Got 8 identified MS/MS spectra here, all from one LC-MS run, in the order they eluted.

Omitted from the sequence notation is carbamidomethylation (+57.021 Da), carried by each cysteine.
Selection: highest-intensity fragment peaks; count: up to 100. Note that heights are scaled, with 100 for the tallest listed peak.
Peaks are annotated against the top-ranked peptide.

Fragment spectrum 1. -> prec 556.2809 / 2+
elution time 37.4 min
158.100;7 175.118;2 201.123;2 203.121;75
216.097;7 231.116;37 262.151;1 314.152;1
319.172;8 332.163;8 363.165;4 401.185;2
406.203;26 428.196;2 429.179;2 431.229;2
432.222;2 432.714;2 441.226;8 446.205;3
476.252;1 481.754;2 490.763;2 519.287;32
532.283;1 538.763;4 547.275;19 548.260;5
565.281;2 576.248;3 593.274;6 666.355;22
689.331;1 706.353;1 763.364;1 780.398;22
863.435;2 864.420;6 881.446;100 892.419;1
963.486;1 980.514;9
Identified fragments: 175.118 y1, 262.151 y2, 319.172 y3, 406.203 y4, 519.287 y5, 666.355 y6, 780.398 y7, 881.446 y8, 441.226 y8(2+), 980.514 y9, 490.763 y9(2+), 231.116 b2, 332.163 b3, 446.205 b4, 593.274 b5, 706.353 b6, 863.435 y8-H2O, 864.420 y8-NH3, 432.222 y8-H2O(2+), 432.714 y8-NH3(2+), 963.486 y9-NH3, 481.754 y9-H2O(2+), 314.152 b3-H2O, 428.196 b4-H2O, 429.179 b4-NH3, 576.248 b5-NH3, 689.331 b6-NH3, 203.121 a2, 565.281 a5, 547.275 precursor-H2O(2+), 201.123 int(VT), 216.097 int(TN), 363.165 int(TNF), 476.252 int(TNFL)
Sequence: MVTNFLSGSR
ID confidence: 0.99
Competing matches: none
Molecular formula: C47H78N14O15S
Precursor neutral mass: 1110.547 Da
Stretches of unproven order: none

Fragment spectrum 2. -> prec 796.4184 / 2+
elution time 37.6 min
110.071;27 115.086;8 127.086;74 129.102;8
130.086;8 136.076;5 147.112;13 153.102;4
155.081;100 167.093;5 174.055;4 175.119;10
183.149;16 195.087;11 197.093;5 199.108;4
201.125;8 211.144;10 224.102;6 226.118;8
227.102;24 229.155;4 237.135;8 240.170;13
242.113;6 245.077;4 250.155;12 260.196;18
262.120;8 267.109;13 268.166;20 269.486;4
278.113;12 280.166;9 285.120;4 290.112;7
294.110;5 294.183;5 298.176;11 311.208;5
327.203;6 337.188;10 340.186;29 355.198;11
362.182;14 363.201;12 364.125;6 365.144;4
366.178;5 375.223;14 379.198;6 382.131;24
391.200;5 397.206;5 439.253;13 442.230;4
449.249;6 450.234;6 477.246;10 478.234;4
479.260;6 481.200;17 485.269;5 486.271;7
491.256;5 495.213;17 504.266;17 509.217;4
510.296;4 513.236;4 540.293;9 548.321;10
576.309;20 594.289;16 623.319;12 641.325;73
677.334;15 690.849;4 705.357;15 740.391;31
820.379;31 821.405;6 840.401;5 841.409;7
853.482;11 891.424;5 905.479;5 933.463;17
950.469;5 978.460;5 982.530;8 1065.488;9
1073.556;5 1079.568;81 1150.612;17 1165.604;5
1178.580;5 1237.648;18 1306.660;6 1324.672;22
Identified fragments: 147.112 y1, 260.196 y2, 375.223 y3, 504.266 y4, 641.325 y5, 740.391 y6, 853.482 y7, 982.530 y8, 1079.568 y9, 540.293 y9(2+), 1150.612 y10, 1237.648 y11, 1324.672 y12, 155.081 b2, 268.166 b3, 355.198 b4, 442.230 b5, 129.102 y1-H2O, 130.086 y1-NH3, 623.319 y5-H2O, 1306.660 y12-H2O, 250.155 b3-H2O, 337.188 b4-H2O, 127.086 a2, 240.170 a3, 327.203 a4, 183.149 int(PL-CO), 199.108 int(PE-CO), 201.125 int(LS), 211.144 int(PL), 227.102 int(PE), 237.135 int(VH), 245.077 int(ED), 267.109 int(HE), 280.166 int(PLS-H2O), 298.176 int(PLS), 340.186 int(PEI), 366.178 int(VHE), 439.253 int(PEIV), 479.260 int(EIVH), 705.357 int(PEIVHE), 110.071 Imm-H
Sequence: GPLSSAPEIVHEDLK
ID confidence: 0.99
Competing matches: none
Molecular formula: C70H114N18O24
Precursor neutral mass: 1590.822 Da
Stretches of unproven order: G1-P2

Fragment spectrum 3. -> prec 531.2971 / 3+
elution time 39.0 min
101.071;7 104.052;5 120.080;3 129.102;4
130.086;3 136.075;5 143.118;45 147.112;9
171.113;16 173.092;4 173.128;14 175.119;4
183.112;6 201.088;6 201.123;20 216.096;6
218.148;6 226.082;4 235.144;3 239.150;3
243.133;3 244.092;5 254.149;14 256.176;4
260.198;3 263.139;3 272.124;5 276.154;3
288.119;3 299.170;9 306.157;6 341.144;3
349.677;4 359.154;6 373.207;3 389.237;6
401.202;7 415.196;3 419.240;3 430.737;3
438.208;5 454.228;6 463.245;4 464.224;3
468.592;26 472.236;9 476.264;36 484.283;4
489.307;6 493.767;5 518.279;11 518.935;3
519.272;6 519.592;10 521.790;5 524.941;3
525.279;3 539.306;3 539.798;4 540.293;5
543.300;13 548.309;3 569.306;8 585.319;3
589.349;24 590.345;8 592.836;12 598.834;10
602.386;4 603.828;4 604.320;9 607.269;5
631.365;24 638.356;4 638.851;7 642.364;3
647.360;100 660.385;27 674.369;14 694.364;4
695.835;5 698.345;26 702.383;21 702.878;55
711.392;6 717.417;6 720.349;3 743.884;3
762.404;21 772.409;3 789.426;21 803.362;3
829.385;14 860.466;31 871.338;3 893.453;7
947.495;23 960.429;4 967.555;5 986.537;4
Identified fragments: 147.112 y1, 218.148 y2, 489.307 y5, 602.386 y6, 717.417 y7, 967.555 y9, 484.283 y9(2+), 548.309 y10(2+), 598.834 y11(2+), 647.360 y12(2+), 711.392 y13(2+), 171.113 b2, 299.170 b3, 129.102 y1-H2O, 130.086 y1-NH3, 201.123 y2-NH3, 539.306 y10-H2O(2+), 539.798 y10-NH3(2+), 638.356 y12-H2O(2+), 638.851 y12-NH3(2+), 702.383 y13-H2O(2+), 702.878 y13-NH3(2+), 543.300 b10-H2O(2+), 143.118 a2, 464.224 int(PTQH), 101.071 Imm-Q
Sequence: GIQPTQHLDISALAK
ID confidence: 0.99
Competing matches: none
Molecular formula: C70H118N20O22
Precursor neutral mass: 1590.869 Da
Stretches of unproven order: G1-I2, H7-L8, S11-L13

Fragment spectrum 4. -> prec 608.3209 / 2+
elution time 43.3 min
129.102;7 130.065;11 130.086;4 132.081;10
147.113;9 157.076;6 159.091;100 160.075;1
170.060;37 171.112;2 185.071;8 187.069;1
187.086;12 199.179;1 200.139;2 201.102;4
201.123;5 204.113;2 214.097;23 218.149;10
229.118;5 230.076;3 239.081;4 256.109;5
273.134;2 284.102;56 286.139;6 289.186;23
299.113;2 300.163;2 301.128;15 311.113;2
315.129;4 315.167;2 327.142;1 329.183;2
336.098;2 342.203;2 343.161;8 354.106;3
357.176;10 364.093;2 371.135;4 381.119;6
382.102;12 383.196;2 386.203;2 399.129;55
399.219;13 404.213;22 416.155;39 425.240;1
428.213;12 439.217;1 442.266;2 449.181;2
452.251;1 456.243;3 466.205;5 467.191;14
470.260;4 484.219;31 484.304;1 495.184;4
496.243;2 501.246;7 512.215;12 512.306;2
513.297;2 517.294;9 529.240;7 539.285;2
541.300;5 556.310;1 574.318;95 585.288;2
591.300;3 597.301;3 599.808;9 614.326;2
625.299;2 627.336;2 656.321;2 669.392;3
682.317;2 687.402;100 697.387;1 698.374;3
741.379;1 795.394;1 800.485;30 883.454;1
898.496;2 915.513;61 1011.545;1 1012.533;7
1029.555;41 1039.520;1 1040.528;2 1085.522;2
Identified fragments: 147.113 y1, 218.149 y2, 289.186 y3, 404.213 y4, 517.294 y5, 574.318 y6, 687.402 y7, 800.485 y8, 915.513 y9, 1029.555 y10, 301.128 b2, 416.155 b3, 529.240 b4, 129.102 y1-H2O, 130.086 y1-NH3, 200.139 y2-H2O, 201.123 y2-NH3, 386.203 y4-H2O, 556.310 y6-H2O, 669.392 y7-H2O, 1011.545 y10-H2O, 1012.533 y10-NH3, 284.102 b2-NH3, 399.129 b3-NH3, 512.215 b4-NH3, 625.299 b5-NH3, 682.317 b6-NH3, 795.394 b7-NH3, 273.134 a2, 501.246 a4, 599.808 precursor-NH3(2+), 171.112 int(IG), 187.069 int(DA), 229.118 int(DI), 230.076 int(ND), 286.139 int(GLD), 342.203 int(DII), 343.161 int(NDI), 357.176 int(GLDA), 456.243 int(NDII), 159.091 Imm-W
Sequence: WNDIIGLDAAK
ID confidence: 0.99
Competing matches: none
Molecular formula: C55H86N14O17
Precursor neutral mass: 1214.627 Da
Stretches of unproven order: none

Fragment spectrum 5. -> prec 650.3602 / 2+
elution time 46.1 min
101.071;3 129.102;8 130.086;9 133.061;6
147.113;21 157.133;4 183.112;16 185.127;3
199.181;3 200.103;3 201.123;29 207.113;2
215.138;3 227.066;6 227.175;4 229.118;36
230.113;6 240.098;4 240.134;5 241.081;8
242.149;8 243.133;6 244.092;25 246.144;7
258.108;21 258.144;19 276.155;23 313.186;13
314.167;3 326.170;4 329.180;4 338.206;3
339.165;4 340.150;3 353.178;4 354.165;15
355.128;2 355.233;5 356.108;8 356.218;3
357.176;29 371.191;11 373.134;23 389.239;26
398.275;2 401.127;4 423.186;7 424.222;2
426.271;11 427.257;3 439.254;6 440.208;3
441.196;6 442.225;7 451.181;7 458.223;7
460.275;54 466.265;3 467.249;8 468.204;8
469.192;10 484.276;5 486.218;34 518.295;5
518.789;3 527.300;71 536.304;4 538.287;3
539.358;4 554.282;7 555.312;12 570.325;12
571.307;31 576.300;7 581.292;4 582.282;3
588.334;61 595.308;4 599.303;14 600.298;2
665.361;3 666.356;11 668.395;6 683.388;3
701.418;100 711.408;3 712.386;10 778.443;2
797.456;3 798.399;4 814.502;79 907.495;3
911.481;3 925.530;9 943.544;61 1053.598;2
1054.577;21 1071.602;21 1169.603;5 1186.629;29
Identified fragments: 147.113 y1, 276.155 y2, 389.239 y3, 460.275 y4, 588.334 y5, 701.418 y6, 814.502 y7, 943.544 y8, 1071.602 y9, 536.304 y9(2+), 1186.629 y10, 229.118 b2, 357.176 b3, 486.218 b4, 599.303 b5, 712.386 b6, 911.481 b8, 129.102 y1-H2O, 130.086 y1-NH3, 258.144 y2-H2O, 570.325 y5-H2O, 571.307 y5-NH3, 925.530 y8-H2O, 1053.598 y9-H2O, 1054.577 y9-NH3, 527.300 y9-H2O(2+), 1169.603 y10-NH3, 339.165 b3-H2O, 340.150 b3-NH3, 468.204 b4-H2O, 469.192 b4-NH3, 581.292 b5-H2O, 582.282 b5-NH3, 201.123 a2, 329.180 a3, 458.223 a4, 157.133 int(AL-CO), 185.127 int(AL), 199.181 int(LL-CO), 200.103 int(QA), 215.138 int(EL-CO), 227.175 int(LL), 230.113 int(QE-CO), 240.098 int(QE-H2O), 242.149 int(LQ), 243.133 int(EL), 244.092 int(DQ), 258.108 int(QE), 313.186 int(LQA), 338.206 int(ELL-H2O), 353.178 int(QEL-H2O), 355.233 int(LLQ), 356.218 int(ELL), 371.191 int(QEL), 373.134 int(DQE), 426.271 int(LLQA), 484.276 int(QELL), 101.071 Imm-Q
Sequence: LDQELLQALEK
ID confidence: 0.99
Competing matches: none
Molecular formula: C57H98N14O20
Precursor neutral mass: 1298.706 Da
Stretches of unproven order: none

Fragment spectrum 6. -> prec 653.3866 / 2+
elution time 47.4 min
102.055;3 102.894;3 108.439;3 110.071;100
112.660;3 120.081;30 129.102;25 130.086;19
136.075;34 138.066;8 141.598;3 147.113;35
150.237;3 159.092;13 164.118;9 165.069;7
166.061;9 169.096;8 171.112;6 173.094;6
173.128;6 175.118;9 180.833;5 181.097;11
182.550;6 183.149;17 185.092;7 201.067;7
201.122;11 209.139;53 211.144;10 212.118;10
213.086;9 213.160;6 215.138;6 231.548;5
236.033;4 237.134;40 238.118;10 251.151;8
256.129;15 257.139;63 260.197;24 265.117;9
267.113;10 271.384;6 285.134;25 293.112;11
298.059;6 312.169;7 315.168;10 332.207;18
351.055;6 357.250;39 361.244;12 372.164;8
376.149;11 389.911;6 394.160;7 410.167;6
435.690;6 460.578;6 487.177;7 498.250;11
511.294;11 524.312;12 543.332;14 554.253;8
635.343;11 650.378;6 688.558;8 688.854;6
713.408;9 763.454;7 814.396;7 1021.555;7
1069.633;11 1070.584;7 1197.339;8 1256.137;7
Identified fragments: 147.113 y1, 260.197 y2, 357.250 y3, 543.332 y4, 1069.633 y9, 237.134 b2, 763.454 b7, 129.102 y1-H2O, 130.086 y1-NH3, 332.207 b3-H2O, 209.139 a2, 315.168 int(NSI), 110.071 Imm-H, 159.092 Imm-W
Sequence: HVLVNSIWPLK
ID confidence: 0.99
Competing matches: none
Molecular formula: C63H100N16O14
Precursor neutral mass: 1304.759 Da
Stretches of unproven order: H1-V2, L3-I7

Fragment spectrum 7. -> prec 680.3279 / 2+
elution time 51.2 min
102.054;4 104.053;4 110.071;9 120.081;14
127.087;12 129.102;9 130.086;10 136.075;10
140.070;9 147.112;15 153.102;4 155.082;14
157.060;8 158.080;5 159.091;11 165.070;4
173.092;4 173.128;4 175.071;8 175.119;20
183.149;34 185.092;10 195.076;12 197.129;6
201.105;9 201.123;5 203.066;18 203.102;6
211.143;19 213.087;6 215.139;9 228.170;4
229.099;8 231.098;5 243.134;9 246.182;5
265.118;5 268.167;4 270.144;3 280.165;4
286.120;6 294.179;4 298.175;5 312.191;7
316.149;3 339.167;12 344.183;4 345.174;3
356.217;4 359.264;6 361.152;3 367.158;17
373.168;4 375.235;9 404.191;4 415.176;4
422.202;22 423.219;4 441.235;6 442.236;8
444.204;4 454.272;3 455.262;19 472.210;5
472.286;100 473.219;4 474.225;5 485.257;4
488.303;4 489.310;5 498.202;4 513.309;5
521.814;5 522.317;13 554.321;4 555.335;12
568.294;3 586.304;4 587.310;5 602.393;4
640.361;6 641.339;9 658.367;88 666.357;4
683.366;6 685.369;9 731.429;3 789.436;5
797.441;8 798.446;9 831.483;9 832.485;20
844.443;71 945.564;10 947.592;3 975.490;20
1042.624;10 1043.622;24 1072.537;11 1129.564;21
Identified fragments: 175.119 y1, 375.235 y3, 472.286 y4, 658.367 y5, 844.443 y6, 975.490 y7, 1072.537 y8, 1129.564 y9, 231.098 b2, 454.272 y4-H2O, 455.262 y4-NH3, 640.361 y5-H2O, 641.339 y5-NH3, 213.087 b2-H2O, 367.158 b4-H2O, 498.202 b5-H2O, 102.054 a1, 203.102 a2, 127.087 int(GP-CO), 155.082 int(GP), 173.128 int(SL-CO), 185.092 int(PS), 201.105 int(PM-CO), 201.123 int(SL), 229.099 int(PM), 280.165 int(PSL-H2O), 286.120 int(GPM), 298.175 int(PSL), 373.168 int(WW), 415.176 int(PMW), 104.053 Imm-M, 159.091 Imm-W
Sequence: ETGPMWWPSLR
ID confidence: 0.99
Competing matches: none
Molecular formula: C63H90N16O16S
Precursor neutral mass: 1358.641 Da
Stretches of unproven order: E1-T2, S9-L10

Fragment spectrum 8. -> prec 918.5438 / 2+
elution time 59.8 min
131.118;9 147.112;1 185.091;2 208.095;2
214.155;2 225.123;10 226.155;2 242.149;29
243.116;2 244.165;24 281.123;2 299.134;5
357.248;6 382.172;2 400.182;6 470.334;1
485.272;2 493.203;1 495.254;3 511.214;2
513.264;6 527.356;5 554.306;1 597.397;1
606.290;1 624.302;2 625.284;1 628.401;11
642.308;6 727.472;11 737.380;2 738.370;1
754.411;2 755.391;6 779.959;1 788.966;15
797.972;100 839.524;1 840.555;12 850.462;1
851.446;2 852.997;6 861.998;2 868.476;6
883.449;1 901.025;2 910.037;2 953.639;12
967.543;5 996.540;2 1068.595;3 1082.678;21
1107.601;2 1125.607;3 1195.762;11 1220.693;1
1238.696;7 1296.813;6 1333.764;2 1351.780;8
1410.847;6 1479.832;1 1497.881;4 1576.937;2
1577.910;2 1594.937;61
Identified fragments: 147.112 y1, 244.165 y2, 357.248 y3, 470.334 y4, 527.356 y5, 628.401 y6, 727.472 y7, 840.555 y8, 953.639 y9, 1082.678 y10, 1195.762 y11, 1296.813 y12, 1410.847 y13, 1497.881 y14, 1594.937 y15, 797.972 y15(2+), 861.998 y16(2+), 242.149 b2, 754.411 b7, 883.449 b8, 996.540 b9, 1479.832 b14, 226.155 y2-H2O, 1576.937 y15-H2O, 1577.910 y15-NH3, 788.966 y15-H2O(2+), 852.997 y16-H2O(2+), 225.123 b2-NH3, 624.302 b6-NH3, 737.380 b7-NH3, 214.155 a2, 910.037 precursor-NH3(2+), 185.091 int(PS), 281.123 int(PSN-H2O), 299.134 int(PSN), 400.182 int(PSNT), 513.264 int(PSNTL), 642.308 int(PSNTLE)
Sequence: IQPSNTLELLVTGLLPK
ID confidence: 0.99
Competing matches: none
Molecular formula: C84H146N20O25
Precursor neutral mass: 1835.073 Da
Stretches of unproven order: none

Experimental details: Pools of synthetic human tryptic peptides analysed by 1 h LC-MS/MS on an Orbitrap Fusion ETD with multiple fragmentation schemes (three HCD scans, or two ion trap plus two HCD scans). Conditions of this sample: run type: standard. Fragmentation was done with HCD. These are synthetic peptides, not a digest.